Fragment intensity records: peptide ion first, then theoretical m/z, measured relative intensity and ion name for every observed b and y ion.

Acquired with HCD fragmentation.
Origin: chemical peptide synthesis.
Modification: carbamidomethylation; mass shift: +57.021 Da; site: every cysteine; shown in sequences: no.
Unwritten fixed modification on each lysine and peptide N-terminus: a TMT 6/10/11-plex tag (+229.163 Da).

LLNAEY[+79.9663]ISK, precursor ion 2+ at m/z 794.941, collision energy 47
343.254[1000] [b1]
376.276[270] [y1]
456.338[360] [b2]
463.308[350] [y2]
570.381[420] [b3]
576.392[120] [y3]
641.418[160] [b4]
770.461[280] [b5]
819.422[40] [y4]
948.464[10] [y5]
1013.491[50] [b6]
1019.501[20] [y6]

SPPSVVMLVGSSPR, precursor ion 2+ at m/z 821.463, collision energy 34
175.119[250] [y1]
272.172[60] [y2]
317.202[790] [b1]
359.204[40] [y3]
503.257[100] [y5]
602.326[80] [y6]
614.840[70] [y12^2]
663.366[1000] [y13^2]
697.408[50] [b5]
715.410[70] [y7]
796.477[110] [b6]
846.450[160] [y8]
927.517[90] [b7]
945.519[100] [y9]
1040.601[50] [b8]
1044.587[40] [y10]
1131.619[50] [y11]
1139.670[50] [b9]
1196.691[30] [b10]
1228.672[140] [y12]
1325.725[450] [y13]

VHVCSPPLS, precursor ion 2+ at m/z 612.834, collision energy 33
110.071[13] [Imm-H]
219.134[13] [y2]
316.187[179] [y3]
329.239[77] [b1]
363.202[103] [b4^2]
406.718[359] [b5^2]
413.239[1000] [y4]
455.244[269] [b6^2]
466.298[282] [b2]
500.271[51] [y5]
503.771[115] [b7^2]
560.313[77] [b8^2]
565.366[256] [b3]
725.397[244] [b4]
812.429[436] [b5]

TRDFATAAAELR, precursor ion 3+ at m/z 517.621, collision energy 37
175.119[460] [y1]
244.163[70] [b2^2]
288.203[1000] [y2]
301.677[460] [b3^2]
331.218[20] [b1]
375.211[50] [b4^2]
410.729[60] [b5^2]
417.246[70] [y3]
461.253[150] [b6^2]
475.259[30] [y9^2]
488.283[200] [y4]
496.772[330] [b7^2]
532.290[640] [b8^2]
559.320[370] [y5]
567.809[560] [b9^2]
602.346[30] [b3]
610.823[40] [y11^2]
630.357[320] [y6]
632.330[700] [b10^2]
688.872[90] [b11^2]
731.405[310] [y7]
749.414[20] [b4]
802.442[110] [y8]
820.451[30] [b5]
921.499[30] [b6]
949.510[160] [y9]
992.536[50] [b7]
1063.573[60] [b8]
1064.537[70] [y10]
1134.610[50] [b9]
1263.653[40] [b10]

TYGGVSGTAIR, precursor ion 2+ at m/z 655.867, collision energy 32
175.119[1000] [y1]
288.203[70] [y2]
331.218[650] [b1]
359.240[60] [y3]
460.288[50] [y4]
494.281[300] [b2]
517.309[110] [y5]
551.303[160] [b3]
604.341[210] [y6]
608.324[290] [b4]
703.410[60] [y7]
707.393[600] [b5]
760.431[190] [y8]
794.425[260] [b6]
817.453[670] [y9]
851.446[250] [b7]
952.494[450] [b8]
980.516[990] [y10]
1023.531[770] [b9]
1136.615[460] [b10]